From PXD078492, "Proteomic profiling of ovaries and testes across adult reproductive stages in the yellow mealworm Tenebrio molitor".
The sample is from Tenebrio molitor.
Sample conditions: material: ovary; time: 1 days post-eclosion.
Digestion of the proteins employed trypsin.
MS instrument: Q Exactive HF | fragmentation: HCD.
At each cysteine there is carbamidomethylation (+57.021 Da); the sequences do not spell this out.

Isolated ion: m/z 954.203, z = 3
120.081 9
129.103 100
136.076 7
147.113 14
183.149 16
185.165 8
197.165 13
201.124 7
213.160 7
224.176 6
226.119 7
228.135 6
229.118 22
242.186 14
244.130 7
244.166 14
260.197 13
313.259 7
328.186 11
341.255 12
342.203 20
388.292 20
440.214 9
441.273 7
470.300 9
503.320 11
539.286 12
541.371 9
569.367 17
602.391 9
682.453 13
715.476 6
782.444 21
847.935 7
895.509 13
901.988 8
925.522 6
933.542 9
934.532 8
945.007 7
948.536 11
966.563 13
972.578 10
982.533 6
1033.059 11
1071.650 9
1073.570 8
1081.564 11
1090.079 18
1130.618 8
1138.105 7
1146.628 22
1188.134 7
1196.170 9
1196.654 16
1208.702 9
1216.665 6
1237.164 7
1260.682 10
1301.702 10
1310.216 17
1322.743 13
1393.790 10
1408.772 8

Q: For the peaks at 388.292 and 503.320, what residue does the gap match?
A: The two peaks differ by 115.028; this matches aspartate (D), residue mass 115.027.

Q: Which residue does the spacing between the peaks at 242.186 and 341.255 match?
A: A residue mass of 99.068, that of valine (V), matches the observed gap of 99.069.

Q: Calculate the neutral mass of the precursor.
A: Result 2859.587 Da; calc: (m/z − 1.00728) × 3.

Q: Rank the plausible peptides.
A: KIVEVLNTNTQNLANHVQEIVDKLK
Confidence: 99%
Also possible: nothing close

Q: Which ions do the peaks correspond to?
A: y1-H2O at 129.103, y1 at 147.113, internal IV-CO at 185.165, internal VE-CO at 201.124, internal IV at 213.160, b2-H2O at 224.176, internal LN at 228.135, internal VE at 229.118, b2 at 242.186, internal DK at 244.130, y2 at 260.197, a3 at 313.259, internal VEV at 328.186, b3 at 341.255, internal IVE at 342.203, y3 at 388.292, internal IVEV at 441.273, b4 at 470.300, y4 at 503.320, a5 at 541.371, b5 at 569.367, y5 at 602.391, b6 at 682.453, y6 at 715.476, y16^2 at 925.522, b17^2 at 945.007, p-NH3^3 at 948.536, y8 at 972.578, y17^2 at 982.533, y18^2 at 1033.059, y9 at 1071.650, b19^2 at 1073.570, y19-NH3^2 at 1081.564, y19^2 at 1090.079, y20-NH3^2 at 1138.105, y20^2 at 1146.628, y21^2 at 1196.170, y10 at 1208.702, b22^2 at 1237.164, y22^2 at 1260.682, y23-NH3^2 at 1301.702, y23^2 at 1310.216, y11 at 1322.743, y12 at 1393.790

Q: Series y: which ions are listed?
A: y1, y2, y3, y4, y5, y6, y8, y9, y10, y11, y12, y16, y17, y18, y19, y20, y21, y22 and y23.

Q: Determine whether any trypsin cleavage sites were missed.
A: missed=2; after K1 and K23.

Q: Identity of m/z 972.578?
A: The annotation at m/z 972.578 is y8, which stands for the last 8 residues (QEIVDKLK), charge 1+.